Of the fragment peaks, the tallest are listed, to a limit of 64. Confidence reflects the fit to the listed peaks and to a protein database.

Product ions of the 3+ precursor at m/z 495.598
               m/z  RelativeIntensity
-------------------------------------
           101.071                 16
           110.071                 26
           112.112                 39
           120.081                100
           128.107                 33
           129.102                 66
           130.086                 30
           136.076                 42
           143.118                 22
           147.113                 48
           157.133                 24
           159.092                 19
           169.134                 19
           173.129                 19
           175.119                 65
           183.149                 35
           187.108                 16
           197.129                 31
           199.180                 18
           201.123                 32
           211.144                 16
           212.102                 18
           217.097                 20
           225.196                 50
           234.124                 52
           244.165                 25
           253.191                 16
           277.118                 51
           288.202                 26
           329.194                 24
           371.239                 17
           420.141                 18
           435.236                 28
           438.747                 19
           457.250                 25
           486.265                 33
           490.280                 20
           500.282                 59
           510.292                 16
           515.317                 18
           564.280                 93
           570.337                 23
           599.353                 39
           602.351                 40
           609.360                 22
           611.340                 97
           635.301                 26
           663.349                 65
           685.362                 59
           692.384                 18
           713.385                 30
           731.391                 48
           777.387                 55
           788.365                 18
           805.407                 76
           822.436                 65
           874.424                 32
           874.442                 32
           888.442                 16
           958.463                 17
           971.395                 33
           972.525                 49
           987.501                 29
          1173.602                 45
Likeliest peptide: (+26.02)-LLKDDPNVEM(+15.99)IR 80%
Ions assigned: 112.112 -> a_1; 175.119 -> y_1; 225.196 -> a_2; 253.191 -> b_2; 288.202 -> y_2; 371.239 -> y_3-CH4SO; 435.236 -> y_3; 500.282 -> y_4-CH4SO; 564.280 -> y_4; 599.353 -> y_5-CH4SO; 611.340 -> b_5; 663.349 -> y_5; 777.387 -> y_6; 805.407 -> b_7-NH3; 822.436 -> b_7; 874.442 -> y_7

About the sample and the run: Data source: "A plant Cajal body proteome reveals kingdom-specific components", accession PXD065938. Species of origin: Nicotiana benthamiana. Protein digestion was performed with trypsin. Charge deconvolution was applied to those fragments whose charge was readable.